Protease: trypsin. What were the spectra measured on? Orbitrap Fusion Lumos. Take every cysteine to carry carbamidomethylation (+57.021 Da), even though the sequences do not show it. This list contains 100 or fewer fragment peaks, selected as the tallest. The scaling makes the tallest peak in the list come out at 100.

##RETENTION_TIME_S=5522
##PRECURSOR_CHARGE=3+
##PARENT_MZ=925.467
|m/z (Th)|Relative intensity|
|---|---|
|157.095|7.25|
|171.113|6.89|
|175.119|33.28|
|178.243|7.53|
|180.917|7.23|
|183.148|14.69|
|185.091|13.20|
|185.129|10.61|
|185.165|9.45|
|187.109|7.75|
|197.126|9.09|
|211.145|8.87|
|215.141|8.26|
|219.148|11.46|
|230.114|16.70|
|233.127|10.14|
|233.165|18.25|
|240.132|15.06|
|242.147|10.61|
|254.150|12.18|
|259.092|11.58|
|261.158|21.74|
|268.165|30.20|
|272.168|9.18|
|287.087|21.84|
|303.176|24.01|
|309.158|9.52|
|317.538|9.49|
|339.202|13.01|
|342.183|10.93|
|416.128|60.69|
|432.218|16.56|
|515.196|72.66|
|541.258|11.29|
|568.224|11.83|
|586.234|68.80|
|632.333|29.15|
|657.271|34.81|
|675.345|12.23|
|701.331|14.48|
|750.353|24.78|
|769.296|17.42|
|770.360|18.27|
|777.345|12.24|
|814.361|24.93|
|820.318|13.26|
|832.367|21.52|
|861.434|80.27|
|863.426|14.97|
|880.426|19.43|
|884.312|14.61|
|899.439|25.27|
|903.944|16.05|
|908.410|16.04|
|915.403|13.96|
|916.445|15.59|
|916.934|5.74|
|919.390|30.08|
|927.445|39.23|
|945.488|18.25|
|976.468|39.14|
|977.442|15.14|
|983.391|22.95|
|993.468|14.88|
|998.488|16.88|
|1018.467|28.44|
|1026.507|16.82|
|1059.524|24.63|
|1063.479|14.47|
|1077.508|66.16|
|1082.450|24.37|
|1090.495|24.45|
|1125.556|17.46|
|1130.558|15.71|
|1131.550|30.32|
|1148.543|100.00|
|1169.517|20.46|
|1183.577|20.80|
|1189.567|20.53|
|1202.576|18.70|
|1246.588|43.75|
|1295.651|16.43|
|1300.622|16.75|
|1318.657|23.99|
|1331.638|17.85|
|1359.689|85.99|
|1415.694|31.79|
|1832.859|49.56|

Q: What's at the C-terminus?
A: That is arginine (R).

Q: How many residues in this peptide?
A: It contains 25 residues.

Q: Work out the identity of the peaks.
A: 175.119 y1 | 219.148 a2 | 242.147 internal-GLA | 268.165 internal-GLP | 303.176 y2 | 339.202 internal-PGLA | 432.218 y3 | 632.333 y5 | 750.353 b7-CH4SO | 814.361 b7 | 861.434 y7 | 899.439 a8 | 927.445 b8 | 976.468 y8 | 1026.507 b9-CH4SO | 1059.524 y9-H2O | 1077.508 y9 | 1090.495 b9 | 1130.558 y10-H2O | 1148.543 y10 | 1189.567 b10 | 1246.588 b11 | 1300.622 b24++ | 1318.657 y12 | 1359.689 b12 | 1415.694 y13

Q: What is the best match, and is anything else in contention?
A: VFEM(ox)GPHLYVGLPGLATDTQTVEQR, very strong, 99%

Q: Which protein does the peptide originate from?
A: Proteasome subunit beta (g.23725, A0A1B6GER5, Cuerna arida), residues 42 to 66.